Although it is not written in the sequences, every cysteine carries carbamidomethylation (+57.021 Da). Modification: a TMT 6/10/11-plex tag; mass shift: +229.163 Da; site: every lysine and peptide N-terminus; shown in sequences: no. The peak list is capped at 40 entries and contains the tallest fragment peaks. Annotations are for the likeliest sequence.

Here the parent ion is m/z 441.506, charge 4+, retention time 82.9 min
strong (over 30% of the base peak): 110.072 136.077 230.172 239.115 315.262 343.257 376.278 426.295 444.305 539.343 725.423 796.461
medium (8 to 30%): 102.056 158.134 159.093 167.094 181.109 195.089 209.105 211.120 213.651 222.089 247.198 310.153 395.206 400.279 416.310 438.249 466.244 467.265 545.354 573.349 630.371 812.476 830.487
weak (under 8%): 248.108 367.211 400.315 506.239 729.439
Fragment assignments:
m/z 376.278: y1
m/z 539.343: y2
m/z 725.423: y3
m/z 796.461: y4
m/z 467.265: y5 2+
m/z 343.257: b1
m/z 444.305: b2
m/z 573.349: b3
m/z 630.371: b4
m/z 729.439: b5
m/z 830.487: b6
m/z 426.295: b2-H2O
m/z 812.476: b6-H2O
m/z 315.262: a1
m/z 416.310: a2
m/z 545.354: a3
m/z 181.109: internal HA-CO
m/z 209.105: internal HA
m/z 211.120: internal TH-CO
m/z 239.115: internal TH
m/z 310.153: internal THA
m/z 395.206: internal GVTH
m/z 102.056: immonium E
m/z 110.072: immonium H
m/z 136.077: immonium Y
m/z 159.093: immonium W
m/z 230.172: cleaved tag
Sequence: ITEGVTHAWYK, 99%
Mods: only the fixed ones
Calculated mass: 1761.9820 Da
Protein match: Hydrogen:quinone oxidoreductase (Dhaf_2742, B8FWF6)
Residues: 298-308
Residues the ladder does not order: none

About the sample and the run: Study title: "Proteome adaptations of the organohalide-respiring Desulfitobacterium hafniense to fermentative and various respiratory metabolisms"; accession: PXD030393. Sampled organism(s): Desulfitobacterium hafniense DCB-2. Experimental condition: strain: DCB-2; material: cells; extract: OFF-Gel peptide fraction; fraction: 09. Proteolytic enzyme: trypsin. The peptide ions were fragmented by HCD; the mass spectrometer was Orbitrap Fusion Lumos.